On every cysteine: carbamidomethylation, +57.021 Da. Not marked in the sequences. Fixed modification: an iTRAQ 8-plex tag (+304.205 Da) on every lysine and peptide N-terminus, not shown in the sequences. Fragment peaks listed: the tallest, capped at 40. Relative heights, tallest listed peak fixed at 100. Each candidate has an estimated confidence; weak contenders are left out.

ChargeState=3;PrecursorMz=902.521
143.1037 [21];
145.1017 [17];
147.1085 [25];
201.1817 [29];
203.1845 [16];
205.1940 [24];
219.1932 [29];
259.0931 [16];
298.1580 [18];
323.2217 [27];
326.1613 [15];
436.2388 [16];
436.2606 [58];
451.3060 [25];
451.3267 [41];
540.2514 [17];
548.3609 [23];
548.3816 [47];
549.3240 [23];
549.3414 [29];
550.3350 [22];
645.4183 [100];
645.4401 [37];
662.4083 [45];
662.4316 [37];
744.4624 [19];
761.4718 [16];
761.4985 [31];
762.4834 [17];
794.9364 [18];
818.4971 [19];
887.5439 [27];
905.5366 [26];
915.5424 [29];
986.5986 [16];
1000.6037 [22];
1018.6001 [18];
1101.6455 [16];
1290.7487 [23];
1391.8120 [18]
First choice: MIIVGSITGNTNTLAGNVPPK (prob. 0.99)
Mods: only the fixed ones; Theoretical neutral mass: 2704.5407 Da; Explained intensity: 53%; Bonds covered: 14 of 20; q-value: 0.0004; Neutral mass: 2704.541 Da; Stretches of unproven order: I7-N10, N12-T13, G16-V18
Assignments:
143.1037 [21] unknown;
145.1017 [17] unknown;
147.1085 [25] unknown;
201.1817 [29] unknown;
203.1845 [16] unknown;
205.1940 [24] unknown;
219.1932 [29] unknown;
259.0931 [16] unknown;
298.1580 [18] unknown;
323.2217 [27] y3^2;
326.1613 [15] unknown;
436.2388 [16] unknown;
436.2606 [58] b1;
451.3060 [25] unknown;
451.3267 [41] y1;
540.2514 [17] unknown;
548.3609 [23] y2;
548.3816 [47] unknown;
549.3240 [23] unknown;
549.3414 [29] b2;
550.3350 [22] y8^2;
645.4183 [100] y3;
645.4401 [37] unknown;
662.4083 [45] unknown;
662.4316 [37] b3;
744.4624 [19] unknown;
761.4718 [16] unknown;
761.4985 [31] b4;
762.4834 [17] unknown;
794.9364 [18] unknown;
818.4971 [19] b5;
887.5439 [27] b6-H2O;
905.5366 [26] b6;
915.5424 [29] y6;
986.5986 [16] y7;
1000.6037 [22] b7-H2O;
1018.6001 [18] unknown;
1101.6455 [16] b8-H2O;
1290.7487 [23] b10;
1391.8120 [18] b11

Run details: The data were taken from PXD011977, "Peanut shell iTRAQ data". Organism(s): Arachis hypogaea. The sample: run type: fraction series; material: shell; extract: high-pH reversed-phase peptide fraction; itraq channels: mixed treatment conditions. The peptides result from digestion with trypsin. Tandem mass spectra were obtained on TripleTOF 5600.